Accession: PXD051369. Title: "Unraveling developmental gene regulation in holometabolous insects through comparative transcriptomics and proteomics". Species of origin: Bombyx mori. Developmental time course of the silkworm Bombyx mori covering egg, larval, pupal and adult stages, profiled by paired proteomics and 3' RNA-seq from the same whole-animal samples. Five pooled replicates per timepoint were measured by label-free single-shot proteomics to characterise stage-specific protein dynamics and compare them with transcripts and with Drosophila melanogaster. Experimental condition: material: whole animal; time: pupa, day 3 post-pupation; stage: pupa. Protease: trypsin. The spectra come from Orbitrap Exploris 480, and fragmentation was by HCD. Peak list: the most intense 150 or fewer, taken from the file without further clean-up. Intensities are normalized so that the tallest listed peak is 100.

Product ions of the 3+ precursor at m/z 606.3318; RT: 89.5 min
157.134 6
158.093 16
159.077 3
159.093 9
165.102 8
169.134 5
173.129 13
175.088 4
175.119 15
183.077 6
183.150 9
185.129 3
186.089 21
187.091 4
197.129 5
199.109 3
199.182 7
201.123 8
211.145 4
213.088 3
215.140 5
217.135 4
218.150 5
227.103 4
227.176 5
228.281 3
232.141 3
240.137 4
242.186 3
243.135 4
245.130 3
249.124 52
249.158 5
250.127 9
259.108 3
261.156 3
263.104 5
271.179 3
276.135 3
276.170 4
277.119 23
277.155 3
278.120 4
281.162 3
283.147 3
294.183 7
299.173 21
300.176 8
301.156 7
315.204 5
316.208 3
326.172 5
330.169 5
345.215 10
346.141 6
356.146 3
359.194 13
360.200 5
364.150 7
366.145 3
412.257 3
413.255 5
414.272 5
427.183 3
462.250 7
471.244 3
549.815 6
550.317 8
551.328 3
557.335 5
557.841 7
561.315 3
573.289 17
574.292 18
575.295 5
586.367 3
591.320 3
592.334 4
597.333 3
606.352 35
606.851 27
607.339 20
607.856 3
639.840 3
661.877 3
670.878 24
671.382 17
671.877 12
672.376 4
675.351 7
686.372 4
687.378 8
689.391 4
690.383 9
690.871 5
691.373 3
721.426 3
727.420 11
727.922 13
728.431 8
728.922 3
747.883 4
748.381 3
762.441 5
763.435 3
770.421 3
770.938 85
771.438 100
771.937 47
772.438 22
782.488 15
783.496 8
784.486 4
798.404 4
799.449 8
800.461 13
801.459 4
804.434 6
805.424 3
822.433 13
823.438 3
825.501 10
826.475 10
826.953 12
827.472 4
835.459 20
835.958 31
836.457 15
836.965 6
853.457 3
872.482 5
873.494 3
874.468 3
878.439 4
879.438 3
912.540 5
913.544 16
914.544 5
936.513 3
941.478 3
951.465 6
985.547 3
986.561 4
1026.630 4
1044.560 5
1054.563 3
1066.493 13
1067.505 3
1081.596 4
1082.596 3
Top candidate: FESLELC[Carbamidomethyl]RPVLLQGR (confidence 0.99)
Modifications: carbamidomethylation on C7 | Mass error: +3.9 ppm | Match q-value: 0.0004 | From protein: Clathrin heavy chain (100233163, B7XFU6) | Residues: 436-450 | Precursor neutral mass: 1815.974 Da | Order taken from the database: E5-L6, C7-R8, P9-V10, L11-Q13
Explained peaks: y1-17 at 158.09 | y1 at 175.12 | y2 at 232.14 | a2 at 249.12 | a2 iso1 at 250.13 | b2-18 at 259.11 | b2 at 277.12 | b2 iso1 at 278.12 | ESL internal at 330.17 | b3-18 at 346.14 | b3 at 364.15 | y9(2+) at 549.82 | y9(2+) iso1 at 550.32 | y5 at 586.37 | y11-18(2+) at 661.88 | y11(2+) at 670.88 | y11(2+) iso1 at 671.38 | y11(2+) iso2 at 671.88 | y11(2+) iso3 at 672.38 | y12(2+) at 727.42 | y12(2+) iso1 at 727.92 | y13(2+) at 770.94 | y13(2+) iso1 at 771.44 | y13(2+) iso2 at 771.94 | y13(2+) iso3 at 772.44 | y7 at 782.49 | y7 iso1 at 783.50 | y14(2+) at 835.46 | y14(2+) iso1 at 835.96 | y14(2+) iso2 at 836.46 | y14(2+) iso3 at 836.97 | y9-17 at 1081.60 | y9-17 iso1 at 1082.60
Probably mixed in: NALILLPEEAK (2+, m/z 605.86): b2 at 186.09 | y2 at 218.15 | b3 at 299.17 | b4 at 412.26 | y5 at 573.29 | y6 at 686.37 | y8 at 912.54